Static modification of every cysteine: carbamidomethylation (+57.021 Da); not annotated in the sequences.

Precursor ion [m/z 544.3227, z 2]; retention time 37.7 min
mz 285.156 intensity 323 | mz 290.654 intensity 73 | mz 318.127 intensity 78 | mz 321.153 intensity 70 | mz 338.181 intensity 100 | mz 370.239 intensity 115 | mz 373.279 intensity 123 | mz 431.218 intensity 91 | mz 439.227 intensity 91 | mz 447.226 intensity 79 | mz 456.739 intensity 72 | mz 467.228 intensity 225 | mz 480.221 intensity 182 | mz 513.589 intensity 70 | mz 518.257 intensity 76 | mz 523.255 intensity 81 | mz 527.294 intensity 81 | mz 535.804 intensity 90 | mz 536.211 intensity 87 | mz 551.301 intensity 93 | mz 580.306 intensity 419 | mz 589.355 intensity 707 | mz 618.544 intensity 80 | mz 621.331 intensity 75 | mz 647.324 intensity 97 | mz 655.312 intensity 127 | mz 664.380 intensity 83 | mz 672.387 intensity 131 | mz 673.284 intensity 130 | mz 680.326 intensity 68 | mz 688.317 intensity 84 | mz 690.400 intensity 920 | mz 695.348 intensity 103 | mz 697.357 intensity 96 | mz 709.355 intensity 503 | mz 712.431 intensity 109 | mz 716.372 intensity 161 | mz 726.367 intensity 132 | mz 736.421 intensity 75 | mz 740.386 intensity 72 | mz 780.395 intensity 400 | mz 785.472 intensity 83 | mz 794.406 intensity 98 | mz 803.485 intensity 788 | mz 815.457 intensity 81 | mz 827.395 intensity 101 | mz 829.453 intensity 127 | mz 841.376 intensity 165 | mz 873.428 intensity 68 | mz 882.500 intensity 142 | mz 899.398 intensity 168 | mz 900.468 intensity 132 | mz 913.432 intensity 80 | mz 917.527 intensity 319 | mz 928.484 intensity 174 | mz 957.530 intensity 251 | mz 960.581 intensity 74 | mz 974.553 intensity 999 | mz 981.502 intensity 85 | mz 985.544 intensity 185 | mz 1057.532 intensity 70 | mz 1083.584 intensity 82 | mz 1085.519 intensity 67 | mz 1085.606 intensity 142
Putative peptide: LGNLTESLLK
Chance of being right: 0.99
Formula: C48H86N12O16
Error: +2.2 ppm
Explained intensity: 44%
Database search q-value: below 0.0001
Neutral mass: 1086.631 Da
Order not shown by the fragments: E6-S7, L8-K10
Peak assignments: [(974.553, "y9"), (690.400, "y6"), (803.485, "y7"), (589.355, "y5"), (285.156, "b3"), (917.527, "y8"), (957.530, "y9-NH3"), (672.387, "y6-H2O"), (373.279, "y3"), (697.357, "b7-H2O"), (535.804, "precursor-NH3^2"), (785.472, "y7-H2O"), (318.127, "internal-TES")]

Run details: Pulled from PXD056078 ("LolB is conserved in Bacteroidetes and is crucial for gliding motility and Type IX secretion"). The sample comes from Flavobacterium johnsoniae. The protein sample was treated with trypsin for digestion. Instrument | timsTOF Pro.